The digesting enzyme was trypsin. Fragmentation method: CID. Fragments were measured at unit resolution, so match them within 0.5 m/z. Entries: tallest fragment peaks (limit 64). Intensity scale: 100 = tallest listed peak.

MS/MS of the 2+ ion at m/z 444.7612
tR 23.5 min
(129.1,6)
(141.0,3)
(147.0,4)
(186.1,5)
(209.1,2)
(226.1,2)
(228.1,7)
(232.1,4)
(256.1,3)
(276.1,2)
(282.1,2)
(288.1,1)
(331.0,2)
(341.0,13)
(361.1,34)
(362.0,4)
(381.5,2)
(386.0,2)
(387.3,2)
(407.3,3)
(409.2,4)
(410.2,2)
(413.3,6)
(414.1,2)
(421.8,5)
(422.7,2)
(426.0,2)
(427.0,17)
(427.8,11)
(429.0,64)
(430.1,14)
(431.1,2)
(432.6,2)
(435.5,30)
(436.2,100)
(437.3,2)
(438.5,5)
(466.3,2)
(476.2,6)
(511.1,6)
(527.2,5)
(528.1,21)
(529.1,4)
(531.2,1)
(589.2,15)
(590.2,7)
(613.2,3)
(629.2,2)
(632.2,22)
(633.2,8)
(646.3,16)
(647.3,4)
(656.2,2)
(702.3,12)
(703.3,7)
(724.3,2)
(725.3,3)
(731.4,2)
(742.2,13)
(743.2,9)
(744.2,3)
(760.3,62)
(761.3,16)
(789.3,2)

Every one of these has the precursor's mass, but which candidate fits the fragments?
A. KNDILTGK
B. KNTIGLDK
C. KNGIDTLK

C - KNGIDTLK. Matching b and y ions: 5 for A, 5 for B and 10 for C.

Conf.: 99%
Annotation: {"y1+": 147.0, "b2-NH3+": 226.1, "b3-H2O+": 282.1, "y3+": 361.1, "y3+ M+1": 362.0, "precursor-H2O++": 435.5, "y4+": 476.2, "b5-NH3+": 511.1, "b5+": 528.1, "b5+ M+1": 529.1, "y5+": 589.2, "y5+ M+1": 590.2, "y6+": 646.3, "y6+ M+1": 647.3, "b7-H2O+": 724.3, "b7-NH3+": 725.3, "b7+": 742.2, "y7+": 760.3, "y7+ M+1": 761.3}